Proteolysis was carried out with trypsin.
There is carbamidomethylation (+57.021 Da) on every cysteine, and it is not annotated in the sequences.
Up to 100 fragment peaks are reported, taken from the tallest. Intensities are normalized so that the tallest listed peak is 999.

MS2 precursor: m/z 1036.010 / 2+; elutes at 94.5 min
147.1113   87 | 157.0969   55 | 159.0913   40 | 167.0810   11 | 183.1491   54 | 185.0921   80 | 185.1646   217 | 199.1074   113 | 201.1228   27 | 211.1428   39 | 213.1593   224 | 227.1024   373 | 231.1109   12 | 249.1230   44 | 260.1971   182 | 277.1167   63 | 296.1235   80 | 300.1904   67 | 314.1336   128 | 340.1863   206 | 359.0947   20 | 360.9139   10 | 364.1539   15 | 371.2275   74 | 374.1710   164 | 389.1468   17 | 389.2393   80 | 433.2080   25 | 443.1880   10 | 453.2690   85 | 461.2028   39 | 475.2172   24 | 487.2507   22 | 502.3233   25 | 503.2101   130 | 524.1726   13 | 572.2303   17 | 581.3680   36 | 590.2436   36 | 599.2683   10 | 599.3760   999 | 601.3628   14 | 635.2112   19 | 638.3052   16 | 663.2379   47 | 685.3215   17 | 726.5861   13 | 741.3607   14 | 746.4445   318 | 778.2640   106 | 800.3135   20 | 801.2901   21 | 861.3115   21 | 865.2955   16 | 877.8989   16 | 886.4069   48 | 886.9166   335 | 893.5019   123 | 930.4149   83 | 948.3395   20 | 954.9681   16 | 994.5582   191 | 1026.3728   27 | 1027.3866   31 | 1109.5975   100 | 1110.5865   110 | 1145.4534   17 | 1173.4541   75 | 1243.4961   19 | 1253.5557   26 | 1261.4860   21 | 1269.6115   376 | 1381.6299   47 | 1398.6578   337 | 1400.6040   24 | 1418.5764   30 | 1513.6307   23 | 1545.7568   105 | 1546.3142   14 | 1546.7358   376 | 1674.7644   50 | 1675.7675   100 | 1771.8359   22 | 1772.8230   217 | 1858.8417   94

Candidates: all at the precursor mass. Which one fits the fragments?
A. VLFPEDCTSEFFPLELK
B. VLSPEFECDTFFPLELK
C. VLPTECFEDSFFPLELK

The answer is B, VLSPEFECDTFFPLELK.

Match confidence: 99%
Peak annotations: 147.1113 y(1), 157.0969 int(SP-CO), 167.0810 int(SP-H2O), 183.1491 int(PL-CO), 185.0921 int(SP), 185.1646 a(2), 199.1074 int(PE-CO), 201.1228 int(LS), 211.1428 int(PL), 213.1593 b(2), 227.1024 int(PE), 231.1109 int(TF-H2O), 249.1230 int(TF), 260.1971 y(2), 277.1167 int(EF), 296.1235 int(SPE-H2O), 300.1904 b(3), 314.1336 int(SPE), 340.1863 int(PLE), 371.2275 y(3)-H2O, 374.1710 int(PEF), 389.2393 y(3), 453.2690 int(PLEL), 461.2028 int(SPEF), 487.2507 int(FPLE), 502.3233 y(4), 503.2101 int(PEFE), 581.3680 y(5)-H2O, 599.3760 y(5), 663.2379 int(PEFEC), 746.4445 y(6), 778.2640 int(PEFECD), 877.8989 y(14)-NH3 2+, 886.4069 y(14) 2+, 893.5019 y(7), 994.5582 y(8), 1109.5975 y(9), 1269.6115 y(10), 1381.6299 y(11)-NH3, 1398.6578 y(11), 1674.7644 y(13), 1675.7675 y(13) isotope, 1771.8359 y(14), 1858.8417 y(15)